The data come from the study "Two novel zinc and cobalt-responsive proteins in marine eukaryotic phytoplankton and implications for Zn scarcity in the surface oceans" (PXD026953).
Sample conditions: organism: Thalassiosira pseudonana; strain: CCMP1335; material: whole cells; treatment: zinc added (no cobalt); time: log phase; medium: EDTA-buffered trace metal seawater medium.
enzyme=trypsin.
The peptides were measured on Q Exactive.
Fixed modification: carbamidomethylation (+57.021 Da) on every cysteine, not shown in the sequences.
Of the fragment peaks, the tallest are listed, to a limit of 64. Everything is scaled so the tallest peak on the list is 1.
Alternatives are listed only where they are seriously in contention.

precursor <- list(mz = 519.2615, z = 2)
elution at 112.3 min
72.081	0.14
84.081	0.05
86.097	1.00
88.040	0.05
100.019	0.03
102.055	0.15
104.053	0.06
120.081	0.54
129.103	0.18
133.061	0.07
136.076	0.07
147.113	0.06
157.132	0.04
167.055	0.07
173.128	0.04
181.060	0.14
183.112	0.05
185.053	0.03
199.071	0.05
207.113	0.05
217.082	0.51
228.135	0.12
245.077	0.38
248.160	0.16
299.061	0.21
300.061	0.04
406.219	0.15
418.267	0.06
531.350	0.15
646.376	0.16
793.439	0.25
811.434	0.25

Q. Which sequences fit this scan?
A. DEFDLGITK, 0.99

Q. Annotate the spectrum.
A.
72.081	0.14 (unknown)
84.081	0.05 (imm K-NH3)
86.097	1.00 (imm L/I)
88.040	0.05 (a1)
100.019	0.03 (unknown)
102.055	0.15 (imm E)
104.053	0.06 (unknown)
120.081	0.54 (imm F)
129.103	0.18 (y1-H2O)
133.061	0.07 (unknown)
136.076	0.07 (unknown)
147.113	0.06 (y1)
157.132	0.04 (unknown)
167.055	0.07 (unknown)
173.128	0.04 (unknown)
181.060	0.14 (unknown)
183.112	0.05 (unknown)
185.053	0.03 (unknown)
199.071	0.05 (unknown)
207.113	0.05 (unknown)
217.082	0.51 (a2)
228.135	0.12 (unknown)
245.077	0.38 (b2)
248.160	0.16 (y2)
299.061	0.21 (unknown)
300.061	0.04 (unknown)
406.219	0.15 (unknown)
418.267	0.06 (y4)
531.350	0.15 (y5)
646.376	0.16 (y6)
793.439	0.25 (y7)
811.434	0.25 (unknown)